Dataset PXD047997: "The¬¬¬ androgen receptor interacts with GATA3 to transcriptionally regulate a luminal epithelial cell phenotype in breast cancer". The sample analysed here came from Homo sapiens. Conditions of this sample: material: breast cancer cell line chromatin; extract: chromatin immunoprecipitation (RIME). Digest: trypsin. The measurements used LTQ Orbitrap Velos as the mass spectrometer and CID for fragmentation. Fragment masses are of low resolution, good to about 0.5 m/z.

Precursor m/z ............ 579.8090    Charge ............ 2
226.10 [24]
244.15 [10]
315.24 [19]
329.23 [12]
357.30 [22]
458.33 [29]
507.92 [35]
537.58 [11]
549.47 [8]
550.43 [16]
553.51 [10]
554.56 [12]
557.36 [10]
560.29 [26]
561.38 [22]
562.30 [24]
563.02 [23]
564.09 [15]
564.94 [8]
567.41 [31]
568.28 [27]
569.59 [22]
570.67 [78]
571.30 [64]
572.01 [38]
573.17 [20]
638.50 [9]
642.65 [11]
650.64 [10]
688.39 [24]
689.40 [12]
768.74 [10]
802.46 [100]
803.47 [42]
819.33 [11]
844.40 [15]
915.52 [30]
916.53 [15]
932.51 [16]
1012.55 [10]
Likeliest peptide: GSVINQNDLAK (very strong)
Formula: C48H83N15O18 | Calculated mass: 1157.6041 Da | Precursor mass error: -0.5 ppm | Explained intensity: 50% | Bond coverage: 6 of 10 | Organism: Homo sapiens | Precursor neutral mass: 1157.603 Da
Peak labels:
226.10 [24] (b3-H2O+)
244.15 [10] (b3+)
315.24 [19] (?)
329.23 [12] (a4+)
357.30 [22] (b4+)
458.33 [29] (y8++)
507.92 [35] (y9++)
537.58 [11] (?)
549.47 [8] (?)
550.43 [16] (?)
553.51 [10] (?)
554.56 [12] (?)
557.36 [10] (?)
560.29 [26] (y5+)
561.38 [22] (?)
562.30 [24] (?)
563.02 [23] (?)
564.09 [15] (?)
564.94 [8] (?)
567.41 [31] (?)
568.28 [27] (?)
569.59 [22] (?)
570.67 [78] (prec-H2O++)
571.30 [64] (?)
572.01 [38] (?)
573.17 [20] (?)
638.50 [9] (?)
642.65 [11] (?)
650.64 [10] (?)
688.39 [24] (y6+)
689.40 [12] (y6+ iso1)
768.74 [10] (?)
802.46 [100] (y7+)
803.47 [42] (y7+ iso1)
819.33 [11] (?)
844.40 [15] (?)
915.52 [30] (y8+)
916.53 [15] (y8+ iso1)
932.51 [16] (?)
1012.55 [10] (b10+)